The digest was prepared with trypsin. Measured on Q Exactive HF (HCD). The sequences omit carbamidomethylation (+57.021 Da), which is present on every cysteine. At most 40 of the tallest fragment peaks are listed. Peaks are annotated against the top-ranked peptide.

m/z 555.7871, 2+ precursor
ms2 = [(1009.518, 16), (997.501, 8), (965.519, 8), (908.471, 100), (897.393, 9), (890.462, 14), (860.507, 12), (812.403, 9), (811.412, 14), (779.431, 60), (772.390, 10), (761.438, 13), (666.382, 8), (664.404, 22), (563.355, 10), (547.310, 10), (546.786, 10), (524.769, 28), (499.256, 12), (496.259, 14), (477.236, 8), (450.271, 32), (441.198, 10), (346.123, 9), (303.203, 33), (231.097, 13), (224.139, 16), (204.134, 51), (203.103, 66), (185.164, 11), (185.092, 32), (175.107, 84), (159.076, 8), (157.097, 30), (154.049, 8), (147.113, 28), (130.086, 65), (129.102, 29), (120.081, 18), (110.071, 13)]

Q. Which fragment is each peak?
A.
120.081	immonium F
129.102	y1-H2O
130.086	y1-NH3
147.113	y1
157.097	internal VG
175.107	a2
185.092	b2-H2O
203.103	b2
204.134	y2
231.097	internal TE
303.203	y3
346.123	internal TED
450.271	y4
477.236	internal DTLF
496.259	y9-H2O^2+
546.786	precursor-H2O^2+
563.355	y5
664.404	y6
779.431	y7
890.462	y8-H2O
908.471	y8
1009.518	y9

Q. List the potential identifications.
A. TTEDTLFVGK
Confidence: 99%

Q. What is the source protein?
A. Thyroxine-binding globulin (F2P81_013554, A0A6A4SMT1), residues 396 to 405 (not unique: other genes encoding it, 1).

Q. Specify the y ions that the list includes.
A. y1, y2, y3, y4, y5, y6, y7, y8 and y9.